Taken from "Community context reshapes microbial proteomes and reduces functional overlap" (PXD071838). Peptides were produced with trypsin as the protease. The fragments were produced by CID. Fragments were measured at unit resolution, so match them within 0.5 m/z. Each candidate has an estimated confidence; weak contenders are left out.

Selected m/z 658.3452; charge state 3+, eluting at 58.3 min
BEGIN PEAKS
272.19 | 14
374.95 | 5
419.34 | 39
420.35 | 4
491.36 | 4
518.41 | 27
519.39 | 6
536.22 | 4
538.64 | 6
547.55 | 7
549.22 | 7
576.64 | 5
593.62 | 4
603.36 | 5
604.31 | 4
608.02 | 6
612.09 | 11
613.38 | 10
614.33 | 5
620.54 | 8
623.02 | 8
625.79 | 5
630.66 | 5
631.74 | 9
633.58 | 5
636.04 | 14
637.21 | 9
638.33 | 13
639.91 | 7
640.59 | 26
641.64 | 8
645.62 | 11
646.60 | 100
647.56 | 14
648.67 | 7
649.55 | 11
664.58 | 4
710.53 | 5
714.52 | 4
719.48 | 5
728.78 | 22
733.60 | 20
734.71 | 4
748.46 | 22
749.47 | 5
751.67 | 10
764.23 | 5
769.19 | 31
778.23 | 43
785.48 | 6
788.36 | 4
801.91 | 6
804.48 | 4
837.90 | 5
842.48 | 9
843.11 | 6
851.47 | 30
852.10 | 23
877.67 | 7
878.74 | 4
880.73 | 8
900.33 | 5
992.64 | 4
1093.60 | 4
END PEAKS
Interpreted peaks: 272.19 y2, 419.34 y3, 518.41 y4, 748.46 y6, 877.67 y7, 992.64 y8, 1093.60 y9, 547.55 y9^2, 612.09 y10^2, 638.33 b6, 880.73 b8, 491.36 b9^2, 613.38 b11^2, 728.78 b13^2, 778.23 b14^2, 851.47 b15^2, 620.54 b6-H2O, 733.60 b7-H2O, 769.19 b14-H2O^2, 842.48 b15-H2O^2, 751.67 b7 or y13-H2O^2, 420.35 y3 M+1, 519.39 y4 M+1, 734.71 b7-H2O M+1, 749.47 y6 M+1, 878.74 y7 M+1
Hits:
1. EVKPLAIETDETEVFPR	0.99
Precursor error: -0.8 ppm; From protein: Butyryl-CoA dehydrogenase (SAMN02745229_03520, A0A1M6DH61); Organism: Butyrivibrio fibrisolvens